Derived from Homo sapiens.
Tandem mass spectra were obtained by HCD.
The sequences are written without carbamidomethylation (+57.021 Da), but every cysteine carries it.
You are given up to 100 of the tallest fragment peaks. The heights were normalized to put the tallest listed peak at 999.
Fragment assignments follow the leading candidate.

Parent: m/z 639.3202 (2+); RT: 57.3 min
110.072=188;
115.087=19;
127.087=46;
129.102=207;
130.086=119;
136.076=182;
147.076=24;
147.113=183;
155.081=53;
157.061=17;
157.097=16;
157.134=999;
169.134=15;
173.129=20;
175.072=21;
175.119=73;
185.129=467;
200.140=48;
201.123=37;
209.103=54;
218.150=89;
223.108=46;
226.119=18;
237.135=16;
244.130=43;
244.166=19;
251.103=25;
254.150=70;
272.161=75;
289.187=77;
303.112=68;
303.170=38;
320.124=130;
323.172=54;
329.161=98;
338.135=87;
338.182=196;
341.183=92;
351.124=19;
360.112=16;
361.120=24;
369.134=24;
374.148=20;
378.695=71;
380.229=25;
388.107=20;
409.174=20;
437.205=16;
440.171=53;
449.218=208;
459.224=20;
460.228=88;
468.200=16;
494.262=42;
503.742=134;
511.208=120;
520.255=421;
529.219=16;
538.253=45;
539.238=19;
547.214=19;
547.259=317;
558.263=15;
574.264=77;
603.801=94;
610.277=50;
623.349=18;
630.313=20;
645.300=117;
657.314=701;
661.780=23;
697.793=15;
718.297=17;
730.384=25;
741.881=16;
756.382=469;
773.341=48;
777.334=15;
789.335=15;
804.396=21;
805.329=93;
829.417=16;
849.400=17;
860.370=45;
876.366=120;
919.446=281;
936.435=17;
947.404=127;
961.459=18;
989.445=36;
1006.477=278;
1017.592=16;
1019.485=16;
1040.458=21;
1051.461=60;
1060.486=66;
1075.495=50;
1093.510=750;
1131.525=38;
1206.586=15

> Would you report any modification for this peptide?
No, none to report.

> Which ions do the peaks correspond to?
- 110.07: imm. H
- 129.10: y1-H2O
- 130.09: y1-NH3
- 136.08: imm. Y
- 147.08: internal-SS-CO
- 147.11: y1
- 157.06: internal-SS-H2O
- 157.13: a2
- 175.07: internal-SS
- 185.13: b2
- 200.14: y2-H2O
- 201.12: y2-NH3
- 209.10: internal-HA
- 218.15: y2
- 223.11: internal-SY-CO
- 237.14: internal-VH
- 244.17: a3
- 251.10: internal-SY
- 254.15: b3-H2O
- 272.16: b3
- 289.19: y3
- 303.11: internal-ACA
- 320.12: internal-SSY-H2O
- 329.16: y6^2+
- 338.14: internal-SSY
- 341.18: b4-H2O
- 369.13: internal-HAC
- 374.15: internal-ACAA
- 378.70: y7^2+
- 437.21: internal-SSYV
- 440.17: internal-HACA
- 449.22: y4
- 460.23: y8^2+
- 468.20: internal-VHAC
- 503.74: y9^2+
- 520.26: y5
- 538.25: y10-H2O^2+
- 547.26: y10^2+
- 603.80: y11^2+
- 630.31: parent-H2O^2+
- 657.31: y6
- 756.38: y7
- 829.42: b8
- 919.45: y8
- 961.46: a9
- 989.45: b9
- 1006.48: y9
- 1060.49: b10
- 1075.50: y10-H2O
- 1093.51: y10
- 1131.53: b11
- 1206.59: y11

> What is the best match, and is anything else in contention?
{"ALSSYVHACAAK": 0.99}

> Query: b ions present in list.
b2, b3, b8, b9, b10 and b11.